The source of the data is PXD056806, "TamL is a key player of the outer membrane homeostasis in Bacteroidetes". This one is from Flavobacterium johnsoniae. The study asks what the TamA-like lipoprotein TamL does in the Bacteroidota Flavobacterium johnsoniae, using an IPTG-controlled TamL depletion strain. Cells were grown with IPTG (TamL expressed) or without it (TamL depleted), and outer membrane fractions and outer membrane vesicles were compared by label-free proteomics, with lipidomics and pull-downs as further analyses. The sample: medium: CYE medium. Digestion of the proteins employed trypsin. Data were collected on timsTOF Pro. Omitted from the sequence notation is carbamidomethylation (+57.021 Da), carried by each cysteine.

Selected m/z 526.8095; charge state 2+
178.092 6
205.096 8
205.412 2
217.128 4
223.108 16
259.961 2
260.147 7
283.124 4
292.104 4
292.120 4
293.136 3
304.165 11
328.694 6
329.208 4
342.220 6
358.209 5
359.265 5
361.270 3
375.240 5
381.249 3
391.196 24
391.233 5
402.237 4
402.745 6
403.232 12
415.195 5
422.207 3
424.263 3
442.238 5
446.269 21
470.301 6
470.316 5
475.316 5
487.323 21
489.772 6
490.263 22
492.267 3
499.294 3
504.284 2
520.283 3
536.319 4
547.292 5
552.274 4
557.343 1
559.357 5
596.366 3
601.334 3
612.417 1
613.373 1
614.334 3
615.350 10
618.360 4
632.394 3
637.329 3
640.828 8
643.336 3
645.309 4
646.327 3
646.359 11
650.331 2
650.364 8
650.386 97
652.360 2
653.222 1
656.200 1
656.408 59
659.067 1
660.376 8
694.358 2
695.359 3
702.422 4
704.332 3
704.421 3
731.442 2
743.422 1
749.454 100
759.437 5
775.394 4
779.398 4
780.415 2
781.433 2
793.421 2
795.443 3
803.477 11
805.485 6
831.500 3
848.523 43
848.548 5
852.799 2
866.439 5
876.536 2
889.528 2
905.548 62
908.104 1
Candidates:
* FGVVYQVIK (confidence 0.99)
Chemical formula: C52H81N11O12
Calculated mass: 1051.6066 Da
Error: -2.1 ppm
Intensity explained: 52%
Cleavages seen: 7 of 8
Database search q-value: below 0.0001
Measured neutral mass: 1051.604 Da
Order not fixed by the main ion series: I8-K9
Peak labels:
205.096,b2
304.165,b3
359.265,y3
375.240,a4
391.196,internal VYQ
403.232,b4
470.301,y4-NH3
487.323,y4
490.263,internal VVYQ
504.284,internal YQVI
650.386,y5
694.358,b6
749.454,y6
793.421,b7
831.500,y7-NH3
848.523,y7
905.548,y8